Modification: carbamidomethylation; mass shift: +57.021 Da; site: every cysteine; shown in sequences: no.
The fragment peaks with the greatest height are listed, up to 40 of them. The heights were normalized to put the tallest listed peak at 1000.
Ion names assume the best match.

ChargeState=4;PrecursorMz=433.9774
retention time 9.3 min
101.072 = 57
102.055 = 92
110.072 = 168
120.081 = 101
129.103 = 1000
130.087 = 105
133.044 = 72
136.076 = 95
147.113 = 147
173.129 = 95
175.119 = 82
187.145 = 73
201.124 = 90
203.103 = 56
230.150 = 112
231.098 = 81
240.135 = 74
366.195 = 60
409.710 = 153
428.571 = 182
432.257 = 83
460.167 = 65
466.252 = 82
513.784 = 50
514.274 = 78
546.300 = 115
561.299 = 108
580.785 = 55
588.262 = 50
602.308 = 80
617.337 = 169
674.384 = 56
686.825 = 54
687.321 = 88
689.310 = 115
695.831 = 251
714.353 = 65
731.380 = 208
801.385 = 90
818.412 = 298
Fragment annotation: y1-H2O at 129.103; y7 at 818.412; y12++ at 695.831; y6 at 731.380; y5 at 617.337; y7++ at 409.710; y1 at 147.113; y4 at 546.300; TK internal at 230.150; y1-NH3 at 130.087; LS-CO internal at 173.129; imm(E) at 102.055; y7-NH3 at 801.385; LS internal at 201.124; y12-NH3++ at 687.321; y3 at 432.257; y8++ at 466.252; TE internal at 231.098; a2 at 187.145; y6-NH3 at 714.353; TEND internal at 460.167; y6++ at 366.195; TE-CO internal at 203.103; y10++ at 580.785; y12-H2O++ at 686.825
Proposed peptide: LTKTENDLSNANREK (almost certain, 99%)
Modifications: none
Elemental formula: C70H121N23O28
Monoisotopic mass: 1731.8751 Da
Precursor error: +3.1 ppm
Residues the ladder does not order: L1-K3, T4-E5, N6-D7, R13-E14

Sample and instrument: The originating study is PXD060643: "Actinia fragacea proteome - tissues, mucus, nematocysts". Origin (species): Actinia fragacea. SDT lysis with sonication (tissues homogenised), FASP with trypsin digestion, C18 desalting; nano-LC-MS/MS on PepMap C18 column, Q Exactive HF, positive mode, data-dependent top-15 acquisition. Recorded for this sample: extract: SDT buffer protein extract, trypsin digest. The protease used was trypsin. Setup: Q Exactive HF, HCD.